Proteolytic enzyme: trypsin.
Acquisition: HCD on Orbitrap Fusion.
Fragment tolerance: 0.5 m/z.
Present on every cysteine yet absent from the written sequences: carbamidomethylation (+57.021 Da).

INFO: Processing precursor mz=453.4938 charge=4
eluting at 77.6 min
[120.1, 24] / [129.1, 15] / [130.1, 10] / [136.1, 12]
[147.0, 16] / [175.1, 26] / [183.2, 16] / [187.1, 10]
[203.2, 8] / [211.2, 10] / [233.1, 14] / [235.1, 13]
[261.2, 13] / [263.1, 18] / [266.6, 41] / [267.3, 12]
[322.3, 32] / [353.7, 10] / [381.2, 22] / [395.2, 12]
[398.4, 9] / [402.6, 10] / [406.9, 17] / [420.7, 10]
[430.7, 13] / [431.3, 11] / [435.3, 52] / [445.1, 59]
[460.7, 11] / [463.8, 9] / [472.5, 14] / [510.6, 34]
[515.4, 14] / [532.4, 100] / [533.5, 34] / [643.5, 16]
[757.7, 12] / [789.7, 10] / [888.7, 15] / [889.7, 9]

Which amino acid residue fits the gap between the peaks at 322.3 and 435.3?
Peak-to-peak difference 113.0; matches leucine or isoleucine (L/I), residue mass 113.1.

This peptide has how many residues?
Residues: 14.

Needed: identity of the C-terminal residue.
Arginine, symbol R.

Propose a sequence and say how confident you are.
- KRYPLVMMMEPLFR - high, 99%

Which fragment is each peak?
175.1 y1; 322.3 y2; 435.3 y3; 532.4 y4; 266.6 y4++; 757.7 b6; 888.7 b7; 445.1 b7++; 510.6 b8++; 515.4 y4-NH3; 431.3 b3-NH3; 120.1 imm(F); 136.1 imm(Y); 533.5 y4 iso1; 889.7 b7 iso1

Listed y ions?
y1, y2, y3 and y4.